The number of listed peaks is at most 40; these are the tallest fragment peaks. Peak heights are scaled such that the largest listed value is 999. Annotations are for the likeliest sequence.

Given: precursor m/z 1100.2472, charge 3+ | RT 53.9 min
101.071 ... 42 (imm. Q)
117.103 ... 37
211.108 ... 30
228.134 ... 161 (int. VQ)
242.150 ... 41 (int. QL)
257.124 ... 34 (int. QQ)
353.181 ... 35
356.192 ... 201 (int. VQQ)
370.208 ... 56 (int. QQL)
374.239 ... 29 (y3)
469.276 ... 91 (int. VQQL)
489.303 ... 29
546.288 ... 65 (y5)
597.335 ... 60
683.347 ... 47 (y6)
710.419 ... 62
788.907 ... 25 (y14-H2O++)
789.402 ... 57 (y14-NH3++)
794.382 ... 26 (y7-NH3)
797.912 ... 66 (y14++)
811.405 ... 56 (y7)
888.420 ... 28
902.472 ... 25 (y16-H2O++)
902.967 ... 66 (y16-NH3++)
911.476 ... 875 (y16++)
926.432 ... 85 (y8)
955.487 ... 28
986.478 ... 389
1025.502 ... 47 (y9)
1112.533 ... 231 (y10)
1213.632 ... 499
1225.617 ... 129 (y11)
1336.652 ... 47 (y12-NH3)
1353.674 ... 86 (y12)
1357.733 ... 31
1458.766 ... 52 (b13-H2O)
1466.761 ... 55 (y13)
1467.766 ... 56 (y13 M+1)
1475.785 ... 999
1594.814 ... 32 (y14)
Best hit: RSKAEAEALYQTKVQQLQISVDQHGDNLK with an M+1 precursor (90%)
Modifications: none
Formula: C141H233N43O48
Calculated mass: 3296.7113 Da
Cleavages seen: 12 of 28
Organism: Homo sapiens
Order taken from the database: R1-K13, V14-Q15, G25-D26, N27-K29

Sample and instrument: Source organism: Homo sapiens. Experimental condition: material: saliva; clinical group: healthy; fraction: 6. Precursor fragmentation: HCD.